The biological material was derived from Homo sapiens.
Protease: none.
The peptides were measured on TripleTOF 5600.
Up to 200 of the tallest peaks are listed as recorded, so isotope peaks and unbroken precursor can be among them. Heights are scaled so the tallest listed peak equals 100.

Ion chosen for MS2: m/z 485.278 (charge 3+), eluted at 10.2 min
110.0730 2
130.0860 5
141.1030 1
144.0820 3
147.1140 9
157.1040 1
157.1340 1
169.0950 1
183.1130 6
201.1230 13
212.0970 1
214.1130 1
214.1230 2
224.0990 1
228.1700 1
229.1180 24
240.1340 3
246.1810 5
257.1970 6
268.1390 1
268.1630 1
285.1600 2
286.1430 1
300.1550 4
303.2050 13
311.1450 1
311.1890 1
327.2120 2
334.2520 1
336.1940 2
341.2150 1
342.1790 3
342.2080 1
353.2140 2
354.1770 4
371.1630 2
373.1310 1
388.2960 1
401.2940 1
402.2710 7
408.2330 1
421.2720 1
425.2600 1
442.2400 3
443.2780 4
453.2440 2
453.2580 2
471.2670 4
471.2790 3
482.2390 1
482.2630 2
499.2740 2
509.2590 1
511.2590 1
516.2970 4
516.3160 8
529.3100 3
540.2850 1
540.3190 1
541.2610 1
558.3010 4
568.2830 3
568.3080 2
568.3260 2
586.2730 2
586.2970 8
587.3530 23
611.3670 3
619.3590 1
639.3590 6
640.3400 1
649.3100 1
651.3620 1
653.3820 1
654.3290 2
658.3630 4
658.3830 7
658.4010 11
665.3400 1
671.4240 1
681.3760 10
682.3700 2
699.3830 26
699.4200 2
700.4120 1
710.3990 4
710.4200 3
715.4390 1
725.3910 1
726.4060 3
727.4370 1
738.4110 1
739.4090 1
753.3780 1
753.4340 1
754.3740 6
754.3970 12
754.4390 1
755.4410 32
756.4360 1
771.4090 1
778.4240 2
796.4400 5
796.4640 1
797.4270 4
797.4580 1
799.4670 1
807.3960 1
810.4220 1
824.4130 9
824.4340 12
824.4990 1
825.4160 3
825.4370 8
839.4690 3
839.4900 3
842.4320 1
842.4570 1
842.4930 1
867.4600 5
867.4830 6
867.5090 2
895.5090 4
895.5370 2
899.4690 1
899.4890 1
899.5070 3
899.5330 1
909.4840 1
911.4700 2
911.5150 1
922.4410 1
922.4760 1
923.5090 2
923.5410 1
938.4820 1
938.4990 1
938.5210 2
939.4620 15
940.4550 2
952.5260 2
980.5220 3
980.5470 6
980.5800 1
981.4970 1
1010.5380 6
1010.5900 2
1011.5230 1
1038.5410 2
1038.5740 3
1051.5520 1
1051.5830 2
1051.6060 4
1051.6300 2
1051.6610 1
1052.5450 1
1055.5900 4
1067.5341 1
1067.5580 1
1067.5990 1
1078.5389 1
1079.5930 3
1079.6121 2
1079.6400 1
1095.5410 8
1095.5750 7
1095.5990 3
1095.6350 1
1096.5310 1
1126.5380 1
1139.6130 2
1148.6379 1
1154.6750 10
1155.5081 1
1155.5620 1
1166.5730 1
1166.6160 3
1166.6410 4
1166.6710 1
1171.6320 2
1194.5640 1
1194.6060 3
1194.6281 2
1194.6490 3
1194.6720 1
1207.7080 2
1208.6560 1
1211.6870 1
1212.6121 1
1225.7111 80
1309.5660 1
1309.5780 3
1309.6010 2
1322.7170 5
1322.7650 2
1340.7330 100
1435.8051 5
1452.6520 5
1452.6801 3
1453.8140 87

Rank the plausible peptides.
* LDAVRGSPAANVGVK 99%

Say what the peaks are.
147.1140,y1
246.1810,y2
303.2050,y3
402.2710,y4
516.3160,y5
587.3530,y6
658.3830,y7
755.4410,y8
842.4930,y9
899.5070,y10
1055.5900,y11
1154.6750,y12
1225.7111,y13
1340.7330,y14
229.1180,b2
300.1550,b3
699.3830,b7
796.4400,b8
867.4600,b9
938.5210,b10
1052.5450,b11
1208.6560,b13
130.0860,y1-NH3
228.1700,y2-H2O
738.4110,y8-NH3
1038.5740,y11-NH3
1207.7080,y13-H2O
1322.7170,y14-H2O
681.3760,b7-H2O
778.4240,b8-H2O
201.1230,a2
1453.8140,precursor
240.1340,int. PAA
286.1430,int. DAV
342.1790,int. ANVG
354.1770,int. PAAN
442.2400,int. DAVR
453.2440,int. PAANV